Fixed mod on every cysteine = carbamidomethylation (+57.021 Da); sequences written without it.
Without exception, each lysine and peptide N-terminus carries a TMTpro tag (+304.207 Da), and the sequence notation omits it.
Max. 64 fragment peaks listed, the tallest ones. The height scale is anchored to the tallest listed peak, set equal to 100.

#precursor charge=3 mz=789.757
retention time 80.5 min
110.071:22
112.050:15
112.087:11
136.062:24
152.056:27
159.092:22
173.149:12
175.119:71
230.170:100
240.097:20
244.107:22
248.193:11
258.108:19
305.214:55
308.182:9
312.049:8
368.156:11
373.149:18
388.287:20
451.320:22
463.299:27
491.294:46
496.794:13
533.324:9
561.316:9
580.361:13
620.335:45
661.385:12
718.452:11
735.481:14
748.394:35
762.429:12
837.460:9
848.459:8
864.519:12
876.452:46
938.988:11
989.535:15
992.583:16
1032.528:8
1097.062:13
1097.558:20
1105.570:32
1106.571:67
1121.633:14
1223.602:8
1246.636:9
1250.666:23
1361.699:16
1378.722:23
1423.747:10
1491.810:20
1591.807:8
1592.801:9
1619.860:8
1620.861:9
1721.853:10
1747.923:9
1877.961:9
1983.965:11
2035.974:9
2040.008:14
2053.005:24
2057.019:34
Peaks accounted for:
175.119,y1
735.481,y3
864.519,y4
992.583,y5
496.794,y5²⁺
1121.633,y6
561.316,y6²⁺
1250.666,y7
1378.722,y8
1491.810,y9
1619.860,y10
1747.923,y11
938.988,y12²⁺
491.294,b1
620.335,b2
748.394,b3
876.452,b4
989.535,b5
1246.636,b7
718.452,y3-NH3
1361.699,y8-NH3
463.299,a1
848.459,a4
240.097,int EQ-H2O
258.108,int EQ
112.087,imm R-NH3
159.092,imm W
305.214,intact tag
1620.861,y10 isotope
Leading candidate: WEQQLQEEQEQKR
Estimated probability: 99%
Modifications: only the fixed ones; Formula: C90[13C]14H165N25[15N]4O33; Calculated monoisotopic mass: 2366.2476 Da; Share of listed intensity explained: 49%; Bonds covered: 11 of 12; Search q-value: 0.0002; Protein match: LIM domain only protein 7 (LMO7, Q8WWI1); Location: 1350-1362; Organism: Homo sapiens; Neutral mass: 2366.249 Da; Order not shown by the fragments: Q11-K12

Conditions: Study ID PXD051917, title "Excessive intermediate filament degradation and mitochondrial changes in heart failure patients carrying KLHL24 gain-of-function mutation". Organism(s): Homo sapiens. Peptides were produced with trypsin as the protease. Fragmentation was carried out by HCD, with Orbitrap Exploris 480 as the instrument.